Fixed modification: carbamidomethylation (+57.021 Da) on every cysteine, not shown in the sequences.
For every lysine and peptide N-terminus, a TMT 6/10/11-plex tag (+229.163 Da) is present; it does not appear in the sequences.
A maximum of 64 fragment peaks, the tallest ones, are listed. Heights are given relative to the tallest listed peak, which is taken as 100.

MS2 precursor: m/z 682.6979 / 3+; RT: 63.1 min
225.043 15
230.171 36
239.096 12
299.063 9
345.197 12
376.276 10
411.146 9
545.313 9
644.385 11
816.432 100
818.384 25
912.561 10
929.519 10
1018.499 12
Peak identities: y7 at 818.384, y9 +TV at 1018.499, b1 +D at 345.197, b3 +VT at 545.313, b4 +V at 644.385, b6 +GD at 816.432, b7 +I at 929.519, cleaved tag at 230.171
Leading candidate: DVTVGDIVTVGECRPLS - 90%
Mods: only the fixed ones
Bond coverage: 7 of 16
From protein: Small ribosomal subunit protein uS17 (rps11, Q7ZV05)
Position in protein: 120-136
Protein's organism: Danio rerio
Neutral mass: 2045.072 Da
Termini: one end was not made by the enzyme
Stretches of unproven order: V2-T3, G5-D6, T9-V10, G11-S17

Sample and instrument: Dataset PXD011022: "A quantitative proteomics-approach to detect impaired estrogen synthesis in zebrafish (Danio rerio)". This sample is of Danio rerio origin. Experimental condition: material: liver; time: 21 days exposure. Protease: trypsin. The instrument was Q Exactive.